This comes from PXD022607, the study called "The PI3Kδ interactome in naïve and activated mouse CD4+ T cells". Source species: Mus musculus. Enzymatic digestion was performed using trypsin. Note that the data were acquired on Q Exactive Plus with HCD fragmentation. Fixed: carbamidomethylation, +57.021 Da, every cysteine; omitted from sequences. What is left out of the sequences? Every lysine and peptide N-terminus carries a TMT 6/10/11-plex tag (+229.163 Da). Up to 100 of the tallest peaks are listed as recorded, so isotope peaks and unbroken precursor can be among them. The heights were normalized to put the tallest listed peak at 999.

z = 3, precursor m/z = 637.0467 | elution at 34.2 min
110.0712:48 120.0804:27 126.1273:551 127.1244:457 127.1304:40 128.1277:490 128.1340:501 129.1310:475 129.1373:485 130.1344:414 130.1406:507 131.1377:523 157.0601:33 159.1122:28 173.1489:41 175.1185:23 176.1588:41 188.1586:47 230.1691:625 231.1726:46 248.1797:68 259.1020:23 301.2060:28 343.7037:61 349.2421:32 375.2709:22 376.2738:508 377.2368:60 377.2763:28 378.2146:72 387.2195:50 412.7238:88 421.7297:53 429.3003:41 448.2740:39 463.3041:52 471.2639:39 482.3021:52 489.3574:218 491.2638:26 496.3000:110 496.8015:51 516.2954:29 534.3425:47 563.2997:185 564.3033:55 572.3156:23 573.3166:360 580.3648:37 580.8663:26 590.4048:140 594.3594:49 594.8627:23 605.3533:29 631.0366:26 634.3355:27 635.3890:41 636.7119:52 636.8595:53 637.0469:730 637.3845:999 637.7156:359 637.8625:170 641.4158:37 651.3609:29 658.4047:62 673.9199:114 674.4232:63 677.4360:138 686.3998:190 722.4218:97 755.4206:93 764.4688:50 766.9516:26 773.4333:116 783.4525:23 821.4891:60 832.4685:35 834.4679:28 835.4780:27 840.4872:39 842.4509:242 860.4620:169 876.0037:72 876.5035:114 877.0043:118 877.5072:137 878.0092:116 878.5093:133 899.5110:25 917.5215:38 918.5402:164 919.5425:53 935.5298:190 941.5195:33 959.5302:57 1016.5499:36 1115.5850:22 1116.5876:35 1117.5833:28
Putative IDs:
- FADAKPVSTASK, probability 99%
Mods: only the fixed ones | Error: -5.6 ppm | Explained intensity: 67% | From protein: Cytoskeleton-associated protein 2 (Ckap2, Q3V1H1) | Organism: Mus musculus | Observed mass: 1908.118 Da | Residues whose order the peaks leave open: none
Peaks accounted for: 376.2738 (y1), 463.3041 (y2), 534.3425 (y3), 635.3890 (y4), 722.4218 (y5), 821.4891 (y6), 918.5402 (y7), 673.9199 (y9^2), 766.9516 (y11^2), 377.2368 (b1), 448.2740 (b2), 563.2997 (b3), 634.3355 (b4), 496.3000 (b5^2), 594.3594 (b7^2), 349.2421 (a1), 631.0366 (p-18^3), 637.0469 (p^3), 641.4158 (internal-KPVS), 120.0804 (imm(F)), 230.1691 (intact tag), 126.1273 (tag reporter), 127.1244 (tag reporter), 127.1304 (tag reporter), 128.1277 (tag reporter), 128.1340 (tag reporter), 129.1310 (tag reporter), 129.1373 (tag reporter), 130.1344 (tag reporter), 130.1406 (tag reporter), 131.1377 (tag reporter), 231.1726 (intact tag 13C), 377.2763 (y1 13C), 496.8015 (b5^2 13C), 564.3033 (b3 13C), 594.8627 (b7^2 13C), 637.3845 (p^3 13C), 637.7156 (p^3 13C2), 674.4232 (y9^2 13C), 919.5425 (y7 13C)